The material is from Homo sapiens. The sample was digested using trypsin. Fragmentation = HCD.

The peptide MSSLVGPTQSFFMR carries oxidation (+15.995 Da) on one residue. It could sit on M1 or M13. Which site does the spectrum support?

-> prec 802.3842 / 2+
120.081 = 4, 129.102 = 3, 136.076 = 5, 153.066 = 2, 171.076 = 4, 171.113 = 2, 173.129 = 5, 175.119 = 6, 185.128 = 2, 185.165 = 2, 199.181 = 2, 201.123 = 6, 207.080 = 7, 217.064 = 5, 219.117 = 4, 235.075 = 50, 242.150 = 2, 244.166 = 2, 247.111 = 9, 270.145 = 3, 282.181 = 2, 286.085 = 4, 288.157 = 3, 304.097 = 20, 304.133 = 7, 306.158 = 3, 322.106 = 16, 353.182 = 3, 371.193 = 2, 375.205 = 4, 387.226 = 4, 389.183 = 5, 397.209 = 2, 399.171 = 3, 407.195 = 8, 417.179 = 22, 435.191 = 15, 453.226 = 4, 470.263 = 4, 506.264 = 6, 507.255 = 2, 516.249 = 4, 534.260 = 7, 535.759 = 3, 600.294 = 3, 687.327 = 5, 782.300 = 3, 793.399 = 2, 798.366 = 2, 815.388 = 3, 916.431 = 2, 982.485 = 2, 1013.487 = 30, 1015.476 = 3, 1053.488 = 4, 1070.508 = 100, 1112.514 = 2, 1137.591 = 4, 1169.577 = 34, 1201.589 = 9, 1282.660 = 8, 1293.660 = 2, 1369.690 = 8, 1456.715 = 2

Answer: M1 (M[+15.9949]SSLVGPTQSFFMR). On the basis of b2 at 235.075, y9 at 1070.508 and y10 at 1169.577, the site that fits is M1, not M13.

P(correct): 99%
Annotated peaks: {"y1 +R": 175.119, "y2 +M": 306.158, "y3 +F": 453.226, "y4 +F": 600.294, "y5 +S": 687.327, "y6 +Q": 815.388, "y7 +T": 916.431, "y8 +P": 1013.487, "y9 +G": 1070.508, "y9++": 535.759, "y10 +V": 1169.577, "y11 +L": 1282.660, "y12 +S": 1369.690, "y13 +S": 1456.715, "b2 +M[+15.9949]S": 235.075, "b3 +S": 322.106, "b4 +L": 435.191, "b5 +V": 534.260, "y6-NH3": 798.366, "y9-NH3": 1053.488, "b2-CH4SO": 171.076, "b2-H2O": 217.064, "b3-H2O": 304.097, "b4-CH4SO": 371.193, "b4-H2O": 417.179, "b5-CH4SO": 470.263, "b5-H2O": 516.249, "a2": 207.080, "a4": 407.195, "a5": 506.264, "internal SL-CO": 173.129, "internal SL": 201.123, "internal SSL-H2O": 270.145, "internal SSL": 288.157, "internal SSLV": 387.226, "imm(F)": 120.081}